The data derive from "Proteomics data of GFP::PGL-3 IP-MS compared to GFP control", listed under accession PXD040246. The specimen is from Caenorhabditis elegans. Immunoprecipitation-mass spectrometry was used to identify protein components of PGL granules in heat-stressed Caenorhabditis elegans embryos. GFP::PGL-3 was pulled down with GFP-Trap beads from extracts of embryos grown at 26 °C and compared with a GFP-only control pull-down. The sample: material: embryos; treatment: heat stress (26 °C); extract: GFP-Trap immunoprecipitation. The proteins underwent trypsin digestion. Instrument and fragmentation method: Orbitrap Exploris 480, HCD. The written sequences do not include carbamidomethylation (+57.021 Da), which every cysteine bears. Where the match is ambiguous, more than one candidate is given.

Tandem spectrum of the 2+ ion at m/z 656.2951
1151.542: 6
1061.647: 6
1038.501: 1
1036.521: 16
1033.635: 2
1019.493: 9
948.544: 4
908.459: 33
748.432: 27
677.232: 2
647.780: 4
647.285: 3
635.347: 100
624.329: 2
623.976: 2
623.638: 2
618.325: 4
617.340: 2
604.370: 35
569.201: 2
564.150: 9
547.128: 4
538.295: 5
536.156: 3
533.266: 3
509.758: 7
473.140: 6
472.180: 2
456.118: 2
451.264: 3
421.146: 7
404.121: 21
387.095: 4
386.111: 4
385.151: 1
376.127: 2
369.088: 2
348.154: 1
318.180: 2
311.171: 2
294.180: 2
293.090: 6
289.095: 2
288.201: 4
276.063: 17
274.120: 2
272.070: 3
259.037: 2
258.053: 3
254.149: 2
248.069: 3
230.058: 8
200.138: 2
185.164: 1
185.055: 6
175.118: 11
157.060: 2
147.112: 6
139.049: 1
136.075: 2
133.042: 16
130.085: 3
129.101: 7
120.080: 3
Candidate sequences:
1. CDQCLPSYLR (prob. 99%)
PTMs: only the fixed ones | Precursor error: +0.7 ppm | Protein match: Laminin-like protein epi-1 (epi-1, Q21313) | Species: Caenorhabditis elegans | Precursor neutral mass: 1310.576 Da
Fragment ions:
133.042 a1
136.075 immonium Y
175.118 y1
248.069 a2
258.053 b2-H2O
274.120 int. CL
276.063 b2
288.201 y2
289.095 int. QC
318.180 y5++
348.154 int. PSY
376.127 a3
386.111 b3-H2O
387.095 b3-NH3
404.121 b3
451.264 y3
509.758 y8-H2O++
536.156 a4
538.295 y4
547.128 b4-NH3
564.150 b4
617.340 y5-H2O
618.325 y5-NH3
635.347 y5
647.285 parent-H2O++
647.780 parent-NH3++
677.232 b5
748.432 y6
908.459 y7
1019.493 y8-NH3
1036.521 y8
1151.542 y9